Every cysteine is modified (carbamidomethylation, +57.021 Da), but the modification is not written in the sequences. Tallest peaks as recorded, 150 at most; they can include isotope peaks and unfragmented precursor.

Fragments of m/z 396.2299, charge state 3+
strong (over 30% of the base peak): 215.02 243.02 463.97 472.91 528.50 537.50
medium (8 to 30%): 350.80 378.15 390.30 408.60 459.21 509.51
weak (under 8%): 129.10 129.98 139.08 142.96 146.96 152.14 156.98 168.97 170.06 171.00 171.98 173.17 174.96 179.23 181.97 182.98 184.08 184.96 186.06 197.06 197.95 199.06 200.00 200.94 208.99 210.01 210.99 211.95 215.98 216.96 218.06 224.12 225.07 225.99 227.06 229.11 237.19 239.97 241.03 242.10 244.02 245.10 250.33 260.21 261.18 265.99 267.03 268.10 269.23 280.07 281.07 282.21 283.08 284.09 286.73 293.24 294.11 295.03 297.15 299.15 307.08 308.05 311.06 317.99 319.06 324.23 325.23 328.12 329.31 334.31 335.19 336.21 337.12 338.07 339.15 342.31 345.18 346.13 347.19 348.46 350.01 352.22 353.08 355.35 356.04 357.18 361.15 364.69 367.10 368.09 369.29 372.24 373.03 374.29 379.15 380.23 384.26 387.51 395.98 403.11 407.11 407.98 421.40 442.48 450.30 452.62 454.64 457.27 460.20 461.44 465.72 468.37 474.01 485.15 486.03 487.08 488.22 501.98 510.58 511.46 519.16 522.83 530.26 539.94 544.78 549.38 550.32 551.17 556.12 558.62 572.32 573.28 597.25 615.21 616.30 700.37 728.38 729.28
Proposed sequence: IEEDKILQAK
Probability: 0.99
Competing matches: none found
Elemental formula: C52H91N13O18; Calculated monoisotopic mass: 1185.6605 Da; Precursor error: +6.2 ppm; Matched intensity: 50%; Backbone bonds with an ion: 8 of 9; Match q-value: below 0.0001; Source protein: Phosphatidylserine decarboxylase proenzyme (psd, P0A8K3); Observed mass: 1185.668 Da; Order not fixed by the main ion series: A9-K10
Assignments: 218.06 y2, 346.13 y3, 459.21 y4, 572.32 y5, 286.73 y5 2+, 350.80 y6 2+, 408.60 y7 2+, 472.91 y8 2+, 537.50 y9 2+, 243.02 b2, 372.24 b3, 487.08 b4, 615.21 b5, 215.02 a2, 390.30 p-H2O 3+, 460.20 y4 isotope, 488.22 b4 isotope, 573.28 y5 isotope, 616.30 b5 isotope

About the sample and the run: Organism: Escherichia coli. The study compares the proteome of Escherichia coli in exponential growth in LB with cells that were suddenly shifted to carbon-free M9 salts for 4 hours. Each condition has two biological replicates, analysed label-free. Recorded for this sample: material: cells. Cleavage enzyme: trypsin. How were the spectra acquired? On LTQ Orbitrap Elite, using CID. Fragment tolerance: 0.5 m/z.